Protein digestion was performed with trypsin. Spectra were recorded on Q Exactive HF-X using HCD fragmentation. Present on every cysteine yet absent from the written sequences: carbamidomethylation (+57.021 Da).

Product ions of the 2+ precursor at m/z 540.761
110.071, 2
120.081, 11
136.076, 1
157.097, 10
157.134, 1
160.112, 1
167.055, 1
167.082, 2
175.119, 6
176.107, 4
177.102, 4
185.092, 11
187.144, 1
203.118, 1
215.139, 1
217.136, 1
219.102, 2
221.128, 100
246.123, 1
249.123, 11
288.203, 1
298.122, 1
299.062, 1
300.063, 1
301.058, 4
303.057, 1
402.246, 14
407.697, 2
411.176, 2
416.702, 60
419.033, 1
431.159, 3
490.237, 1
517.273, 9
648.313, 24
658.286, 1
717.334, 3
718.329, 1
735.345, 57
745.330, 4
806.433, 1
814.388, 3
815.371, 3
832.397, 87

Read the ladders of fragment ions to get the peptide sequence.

The 2+ precursor at m/z 540.761 corresponds to a neutral mass of 1079.507 Da.

We read the y series from the C-terminus, starting from water plus a proton (19.018):
y1 175.119: +156.101 = R
y2 288.203: +113.084 = L/I
y3 402.246: +114.043 = N
y4 517.273: +115.027 = D
y5 648.313: +131.040 = M
y6 735.345: +87.032 = S
y7 832.397: +97.052 = P
What is left from the last y ion to MH+: 248.12 = possibly F + T

So far the sequence reads [248.12]PSMDNLR, with masses in place of the unread parts. Read L as L or I.

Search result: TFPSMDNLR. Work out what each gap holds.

248.12: TF, 248.116 by calculation
Total: 1079.507 Da calculated, 1079.507 Da from the precursor.

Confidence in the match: very high
Labelled peaks: 175.119 y1, 288.203 y2, 402.246 y3, 517.273 y4, 648.313 y5, 735.345 y6, 832.397 y7, 416.702 y7^2, 490.237 y8^2, 249.123 b2, 717.334 y6-H2O, 814.388 y7-H2O, 815.371 y7-NH3, 407.697 y7-H2O^2, 221.128 a2, 157.097 int PS-CO, 167.082 int PS-H2O, 185.092 int PS, 431.159 int PSMD, 658.286 int PSMDNL, 120.081 Imm-F